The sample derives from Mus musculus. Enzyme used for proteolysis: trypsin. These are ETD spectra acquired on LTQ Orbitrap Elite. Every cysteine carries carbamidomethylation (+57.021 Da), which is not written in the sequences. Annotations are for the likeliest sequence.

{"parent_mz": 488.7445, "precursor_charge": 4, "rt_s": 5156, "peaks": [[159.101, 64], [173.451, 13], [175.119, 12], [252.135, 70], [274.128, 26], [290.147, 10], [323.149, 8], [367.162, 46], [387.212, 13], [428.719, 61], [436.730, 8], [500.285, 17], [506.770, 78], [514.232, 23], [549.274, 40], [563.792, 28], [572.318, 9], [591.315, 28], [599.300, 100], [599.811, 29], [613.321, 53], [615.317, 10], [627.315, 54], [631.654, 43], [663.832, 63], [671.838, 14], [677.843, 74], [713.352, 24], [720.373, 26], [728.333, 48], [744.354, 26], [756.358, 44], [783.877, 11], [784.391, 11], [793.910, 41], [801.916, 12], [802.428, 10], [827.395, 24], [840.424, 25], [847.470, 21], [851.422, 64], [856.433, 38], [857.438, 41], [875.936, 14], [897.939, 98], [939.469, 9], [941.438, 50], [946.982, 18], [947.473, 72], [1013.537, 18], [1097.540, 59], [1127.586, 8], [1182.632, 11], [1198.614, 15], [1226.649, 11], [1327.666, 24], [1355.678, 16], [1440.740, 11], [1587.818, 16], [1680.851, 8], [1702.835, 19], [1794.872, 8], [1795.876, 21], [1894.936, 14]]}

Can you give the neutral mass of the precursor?
A neutral mass of 1950.949 Da follows from (m/z − 1.00728) × 4.

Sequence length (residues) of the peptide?
Residues: 16.

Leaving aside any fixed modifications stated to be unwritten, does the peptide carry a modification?
Nope.

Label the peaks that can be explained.
z1 = 159.101, y1 = 175.119, c2 = 252.135, z2 = 274.128, y2 = 290.147, c3 = 367.162, z3 = 387.212, z7^2 = 428.719, y4 = 500.285, z8^2 = 506.770, c4 = 514.232, c9^2 = 549.274, z9^2 = 563.792, c10^2 = 613.321, c5 = 627.315, z11^2 = 663.832, c11^2 = 677.843, z12^2 = 720.373, z6 = 728.333, y6 = 744.354, c6 = 756.358, c13^2 = 783.877, z13^2 = 793.910, c7 = 827.395, c14^2 = 840.424, z14^2 = 851.422, z7 = 856.433, z7+1 = 857.438, c15^2 = 897.939, c8 = 941.438, z8+1 = 1013.537, c9 = 1097.540, z9+1 = 1127.586, z10+1 = 1198.614, z11+1 = 1327.666, z12+1 = 1440.740, z13+1 = 1587.818, z14+1 = 1702.835, c15 = 1794.872

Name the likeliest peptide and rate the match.
YADFIEANRKEDPLDR, almost certain, 99%

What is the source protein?
Rho GTPase-activating protein 21 (Arhgap21, Q6DFV3), residues 1234 to 1249.

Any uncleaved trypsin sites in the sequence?
2, C-terminal to R9 and K10.

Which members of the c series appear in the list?
c2, c3, c4, c5, c6, c7, c8, c9, c10, c11, c13, c14 and c15.

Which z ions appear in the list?
z1, z2, z3, z6, z7, z8, z9, z11, z12, z13 and z14.